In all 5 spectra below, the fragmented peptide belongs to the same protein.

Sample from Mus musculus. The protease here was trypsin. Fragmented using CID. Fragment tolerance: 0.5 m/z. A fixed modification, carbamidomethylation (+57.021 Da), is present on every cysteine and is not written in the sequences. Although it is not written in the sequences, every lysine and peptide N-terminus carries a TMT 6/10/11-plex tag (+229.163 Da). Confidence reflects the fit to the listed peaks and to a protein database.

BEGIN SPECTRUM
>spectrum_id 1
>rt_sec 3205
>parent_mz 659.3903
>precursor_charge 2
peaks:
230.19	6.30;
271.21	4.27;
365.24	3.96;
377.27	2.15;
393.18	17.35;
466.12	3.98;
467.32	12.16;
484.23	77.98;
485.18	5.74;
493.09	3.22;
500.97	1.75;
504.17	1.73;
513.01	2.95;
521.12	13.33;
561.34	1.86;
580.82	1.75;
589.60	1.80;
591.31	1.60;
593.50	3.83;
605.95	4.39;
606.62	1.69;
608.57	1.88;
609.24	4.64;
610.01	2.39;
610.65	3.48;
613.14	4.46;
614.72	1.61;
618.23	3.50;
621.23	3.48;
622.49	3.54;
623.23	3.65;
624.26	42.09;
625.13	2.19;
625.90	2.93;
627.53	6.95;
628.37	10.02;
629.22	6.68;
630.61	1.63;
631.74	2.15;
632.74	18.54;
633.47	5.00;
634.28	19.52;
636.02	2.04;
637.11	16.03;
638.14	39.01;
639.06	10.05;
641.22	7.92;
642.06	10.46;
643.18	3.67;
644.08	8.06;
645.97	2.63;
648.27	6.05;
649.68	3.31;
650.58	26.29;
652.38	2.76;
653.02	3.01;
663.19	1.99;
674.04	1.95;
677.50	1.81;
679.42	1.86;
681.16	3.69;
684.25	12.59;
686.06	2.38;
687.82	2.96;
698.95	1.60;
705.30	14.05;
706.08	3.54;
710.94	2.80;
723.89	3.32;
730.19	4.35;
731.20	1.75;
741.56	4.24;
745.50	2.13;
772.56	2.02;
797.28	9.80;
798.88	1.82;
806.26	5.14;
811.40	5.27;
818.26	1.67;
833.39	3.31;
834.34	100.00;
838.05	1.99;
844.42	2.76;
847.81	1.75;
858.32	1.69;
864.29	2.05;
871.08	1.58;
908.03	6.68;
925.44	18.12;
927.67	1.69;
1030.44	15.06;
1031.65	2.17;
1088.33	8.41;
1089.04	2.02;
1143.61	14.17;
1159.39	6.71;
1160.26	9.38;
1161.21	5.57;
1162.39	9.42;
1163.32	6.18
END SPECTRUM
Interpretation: YQLAEPVIR (very strong)
Fragment matches: 834.34 b5 | 484.23 y4 | 650.58 precursor-H2O(2+) | 634.28 b3 | 925.44 y8 | 393.18 b1 | 1030.44 b7 | 1143.61 b8 | 705.30 b4 | 521.12 b2 | 684.25 y6 | 797.28 y7 | 485.18 y4+i | 493.09 a2

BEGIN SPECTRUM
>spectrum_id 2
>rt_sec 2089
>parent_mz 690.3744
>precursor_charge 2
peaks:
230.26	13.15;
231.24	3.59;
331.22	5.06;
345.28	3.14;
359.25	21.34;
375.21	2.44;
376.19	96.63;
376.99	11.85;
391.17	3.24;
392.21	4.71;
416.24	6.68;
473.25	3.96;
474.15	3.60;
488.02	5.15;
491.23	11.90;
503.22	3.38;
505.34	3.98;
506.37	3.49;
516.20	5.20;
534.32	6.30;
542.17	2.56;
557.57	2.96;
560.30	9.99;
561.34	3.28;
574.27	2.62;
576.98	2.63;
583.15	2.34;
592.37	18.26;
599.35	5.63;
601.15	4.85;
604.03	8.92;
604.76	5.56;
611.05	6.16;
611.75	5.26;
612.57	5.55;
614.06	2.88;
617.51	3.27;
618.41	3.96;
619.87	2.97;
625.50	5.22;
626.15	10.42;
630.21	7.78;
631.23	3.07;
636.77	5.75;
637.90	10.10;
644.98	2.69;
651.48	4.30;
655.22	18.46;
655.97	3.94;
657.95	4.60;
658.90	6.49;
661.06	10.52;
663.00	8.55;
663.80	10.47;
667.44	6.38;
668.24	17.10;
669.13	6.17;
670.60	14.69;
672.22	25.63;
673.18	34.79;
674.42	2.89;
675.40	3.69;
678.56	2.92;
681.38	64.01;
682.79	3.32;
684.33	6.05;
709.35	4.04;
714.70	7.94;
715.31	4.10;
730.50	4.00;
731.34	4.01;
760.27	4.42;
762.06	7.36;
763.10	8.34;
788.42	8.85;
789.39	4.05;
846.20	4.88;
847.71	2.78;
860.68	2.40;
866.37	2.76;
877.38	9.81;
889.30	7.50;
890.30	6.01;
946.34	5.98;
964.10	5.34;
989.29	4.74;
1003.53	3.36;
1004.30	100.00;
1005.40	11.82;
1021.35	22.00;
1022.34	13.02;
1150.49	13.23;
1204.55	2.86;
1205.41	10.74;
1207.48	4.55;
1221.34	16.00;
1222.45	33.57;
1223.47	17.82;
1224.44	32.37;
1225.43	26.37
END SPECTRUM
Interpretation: EGSGEVTDK (very strong)
Fragment matches: 1004.30 b8 | 376.19 y1 | 681.38 precursor-H2O(2+) | 1021.35 y8 | 359.25 b1 or y1-NH3 | 592.37 y3 | 1022.34 y8+i | 491.23 y2 | 1005.40 b8+i | 560.30 b4 | 877.38 y6 | 788.42 b6 | 889.30 b7 | 416.24 b2 | 946.34 y7-H2O | 331.22 a1 | 789.39 b6+i | 473.25 y2-H2O | 503.22 b3 | 1003.53 y8-H2O | 561.34 b4+i | 574.27 y3-H2O | 542.17 b4-H2O

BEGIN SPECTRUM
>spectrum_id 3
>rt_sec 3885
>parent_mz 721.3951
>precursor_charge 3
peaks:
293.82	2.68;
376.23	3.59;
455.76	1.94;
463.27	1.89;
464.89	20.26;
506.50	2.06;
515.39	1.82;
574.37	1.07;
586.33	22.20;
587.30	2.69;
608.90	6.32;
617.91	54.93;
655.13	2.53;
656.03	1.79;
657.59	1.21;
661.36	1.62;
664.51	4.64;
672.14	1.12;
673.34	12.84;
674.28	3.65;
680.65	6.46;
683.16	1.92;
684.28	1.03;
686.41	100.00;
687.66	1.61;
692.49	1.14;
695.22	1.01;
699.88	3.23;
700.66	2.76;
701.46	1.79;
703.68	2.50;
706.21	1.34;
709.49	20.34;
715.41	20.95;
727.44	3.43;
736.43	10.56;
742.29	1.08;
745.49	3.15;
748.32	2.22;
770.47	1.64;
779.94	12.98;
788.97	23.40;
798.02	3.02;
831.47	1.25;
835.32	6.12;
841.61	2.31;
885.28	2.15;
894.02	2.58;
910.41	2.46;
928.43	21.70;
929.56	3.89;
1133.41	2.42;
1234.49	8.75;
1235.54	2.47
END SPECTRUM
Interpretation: SGSLSSSPSNTPSASPLK (very strong)
Fragment matches: 617.91 b11(2+) | 788.97 b15(2+) | 586.33 y3 | 928.43 y7 | 715.41 precursor-H2O(3+) | 709.49 b13(2+) | 464.89 y7(2+) | 779.94 b15-H2O(2+) | 673.34 y4 | 736.43 b14-H2O(2+) | 1234.49 b11 | 608.90 b11-H2O(2+) | 835.32 b7 | 664.51 y11(2+) | 929.56 y7+i | 674.28 y4+i | 376.23 y1 | 727.44 y5-NH3 | 745.49 b14(2+) | 587.30 y3+i | 293.82 y3(2+) | 894.02 b17(2+) | 1235.54 b11+i | 910.41 y7-H2O | 1133.41 b10 | 748.32 b6

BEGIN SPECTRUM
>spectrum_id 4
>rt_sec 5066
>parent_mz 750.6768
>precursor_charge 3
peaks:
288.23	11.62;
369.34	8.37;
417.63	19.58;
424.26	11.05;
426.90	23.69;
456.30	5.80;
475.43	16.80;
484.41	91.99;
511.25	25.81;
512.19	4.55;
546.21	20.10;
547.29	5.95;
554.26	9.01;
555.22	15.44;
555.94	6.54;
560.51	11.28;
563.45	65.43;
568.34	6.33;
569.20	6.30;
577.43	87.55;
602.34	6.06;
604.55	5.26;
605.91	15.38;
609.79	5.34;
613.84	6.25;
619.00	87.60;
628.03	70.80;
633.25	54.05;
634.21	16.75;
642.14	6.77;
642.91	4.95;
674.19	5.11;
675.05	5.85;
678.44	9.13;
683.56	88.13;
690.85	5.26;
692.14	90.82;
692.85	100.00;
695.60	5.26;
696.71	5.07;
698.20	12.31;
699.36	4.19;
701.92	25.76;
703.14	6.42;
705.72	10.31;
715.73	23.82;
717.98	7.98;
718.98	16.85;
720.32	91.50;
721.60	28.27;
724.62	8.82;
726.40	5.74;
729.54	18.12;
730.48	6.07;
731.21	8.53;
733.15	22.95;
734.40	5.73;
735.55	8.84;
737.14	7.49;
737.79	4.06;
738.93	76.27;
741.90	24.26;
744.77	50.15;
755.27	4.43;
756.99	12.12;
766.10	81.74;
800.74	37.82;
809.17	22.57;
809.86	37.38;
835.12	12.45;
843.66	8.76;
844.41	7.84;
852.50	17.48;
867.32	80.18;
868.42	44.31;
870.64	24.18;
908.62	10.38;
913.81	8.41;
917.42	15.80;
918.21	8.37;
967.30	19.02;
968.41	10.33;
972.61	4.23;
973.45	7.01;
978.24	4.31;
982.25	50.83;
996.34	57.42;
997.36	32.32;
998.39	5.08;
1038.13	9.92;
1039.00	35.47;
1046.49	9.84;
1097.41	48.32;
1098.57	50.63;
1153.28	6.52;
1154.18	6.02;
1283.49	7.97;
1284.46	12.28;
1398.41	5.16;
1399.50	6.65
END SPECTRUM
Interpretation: GHSPEDDWTEFSSEEIR (very strong)
Fragment matches: 484.41 b7(2+) | 720.32 y6 | 692.14 b10(2+) | 577.43 b8(2+) | 766.10 b11(2+) | 867.32 y7 | 628.03 b9(2+) | 996.34 y8 | 633.25 y5 | 982.25 y16(2+) or b15(2+) | 744.77 precursor-H2O(3+) | 1097.41 y9 | 868.42 y7+i | 997.36 y8+i | 511.25 b3 | 870.64 y14(2+) | 426.90 b6(2+) | 809.17 b12(2+) | 546.21 y4 | 967.30 b7 | 634.21 y5+i | 917.42 b14(2+) | 756.99 b11-H2O(2+) or y12(2+) | 288.23 y2 | 424.26 b2 | 968.41 b7+i | 913.81 y15(2+) | 369.34 b5(2+) | 1283.49 y10 | 642.14 y10(2+) | 568.34 b8-H2O(2+) | 547.29 y4+i | 690.85 y11-H2O(2+) | 1398.41 y11 | 512.19 b3+i

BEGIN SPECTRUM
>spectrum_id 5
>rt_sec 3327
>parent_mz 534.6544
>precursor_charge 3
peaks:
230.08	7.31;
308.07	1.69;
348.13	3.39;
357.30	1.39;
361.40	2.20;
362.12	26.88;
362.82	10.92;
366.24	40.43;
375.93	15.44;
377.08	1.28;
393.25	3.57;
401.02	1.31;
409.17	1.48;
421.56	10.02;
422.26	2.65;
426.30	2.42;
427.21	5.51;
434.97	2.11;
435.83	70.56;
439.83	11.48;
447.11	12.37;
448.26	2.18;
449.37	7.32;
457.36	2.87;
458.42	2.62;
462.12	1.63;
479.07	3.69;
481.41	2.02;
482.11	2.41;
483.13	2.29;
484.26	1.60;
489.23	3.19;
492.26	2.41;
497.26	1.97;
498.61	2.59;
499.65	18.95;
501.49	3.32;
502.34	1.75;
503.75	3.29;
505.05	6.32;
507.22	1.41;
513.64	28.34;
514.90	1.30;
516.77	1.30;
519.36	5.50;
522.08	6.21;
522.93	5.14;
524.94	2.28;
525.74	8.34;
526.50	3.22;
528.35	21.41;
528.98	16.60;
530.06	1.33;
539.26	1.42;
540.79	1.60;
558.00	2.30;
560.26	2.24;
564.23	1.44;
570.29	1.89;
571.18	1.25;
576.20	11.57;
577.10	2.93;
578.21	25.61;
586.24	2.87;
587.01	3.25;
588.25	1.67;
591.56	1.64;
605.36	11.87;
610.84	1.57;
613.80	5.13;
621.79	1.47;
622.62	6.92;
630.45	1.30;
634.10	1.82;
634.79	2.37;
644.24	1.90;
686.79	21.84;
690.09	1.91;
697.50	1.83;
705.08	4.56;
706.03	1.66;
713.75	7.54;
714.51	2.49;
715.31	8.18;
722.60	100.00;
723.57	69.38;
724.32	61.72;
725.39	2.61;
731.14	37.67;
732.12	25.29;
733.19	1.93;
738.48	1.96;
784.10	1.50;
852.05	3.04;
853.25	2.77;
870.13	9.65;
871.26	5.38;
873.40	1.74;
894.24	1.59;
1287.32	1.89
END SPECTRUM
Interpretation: YKFEEAK (very strong)
Fragment matches: 722.60 a2 | 513.64 b4(2+) | 578.21 b5(2+) | 375.93 y1 or b2(2+) | 447.11 y2 | 576.20 y3 | 613.80 b6(2+) | 393.25 b1 | 577.10 y3+i | 448.26 y2+i

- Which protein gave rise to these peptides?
  480-kDa ankyrinG (Ank3, W6PPR4).